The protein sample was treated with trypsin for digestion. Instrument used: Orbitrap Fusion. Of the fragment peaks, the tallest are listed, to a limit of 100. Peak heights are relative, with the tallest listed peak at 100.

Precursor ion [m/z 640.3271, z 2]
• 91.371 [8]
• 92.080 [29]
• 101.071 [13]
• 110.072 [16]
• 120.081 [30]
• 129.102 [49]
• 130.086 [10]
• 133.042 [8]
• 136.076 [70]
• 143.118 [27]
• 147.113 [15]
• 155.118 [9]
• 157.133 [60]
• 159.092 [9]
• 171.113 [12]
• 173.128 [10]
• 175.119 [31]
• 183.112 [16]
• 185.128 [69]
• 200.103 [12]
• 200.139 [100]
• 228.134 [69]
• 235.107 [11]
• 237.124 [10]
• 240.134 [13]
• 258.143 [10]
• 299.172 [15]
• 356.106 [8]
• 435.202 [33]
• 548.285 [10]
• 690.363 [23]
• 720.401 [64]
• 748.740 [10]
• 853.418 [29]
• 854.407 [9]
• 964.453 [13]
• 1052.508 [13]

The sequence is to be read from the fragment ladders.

From precursor m/z 640.3271 and charge 2+, the neutral mass comes to 1278.640 Da.

With water plus a proton (19.018) as the starting point, the y ladder from the C-terminus reads:
y1 147.113: +128.095 = K
y3 435.202: +288.089 = perhaps C(+57.02) + Q (order unknown)
y4 548.285: +113.083 = L/I
y6 690.363: +142.078 = a mass that would fit A + A
y7 853.418: +163.055 = Y
y9 1052.508: +199.090 = perhaps A + Q (order unknown)
MH+ minus the last y ion: 227.14 = perhaps A + R, or L/I + N, or Q + V (order unknown)

Stepping through the b ions from the N-terminus, beginning from a proton (1.007):
b2 228.134: +227.127 = perhaps A + R, or L/I + N, or Q + V (order unknown)
b3 299.172: +71.038 = A

From b 299.172, y 853.418 and the neutral mass: 128.06 = Q

The steps fix [gap 227.127]AQY[gap 142.078]L[gap 288.089]K, where a mass stands for residues that they leave open. Each L may be isoleucine.

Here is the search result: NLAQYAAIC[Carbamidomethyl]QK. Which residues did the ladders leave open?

227.127: NL, 227.127 by calculation
142.078: AA, 142.074 by calculation
288.089: C[Carbamidomethyl]Q, 288.089 by calculation
The peptide's calculated mass is 1278.639 Da.

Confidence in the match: 0.99
Fragment assignments:
  200.139 a2
  136.076 imm. Y
  185.128 internal LA
  228.134 b2
  157.133 internal LA-CO
  129.102 y1-H2O
  435.202 y3
  853.418 y7
  690.363 y6
  299.172 b3
  147.113 y1
  964.453 y8-NH3
  101.071 imm. Q
  1052.508 y9
  200.103 internal AQ
  235.107 internal YA
  258.143 y2-NH3
  130.086 y1-NH3
  548.285 y4
  133.042 imm. C(cam)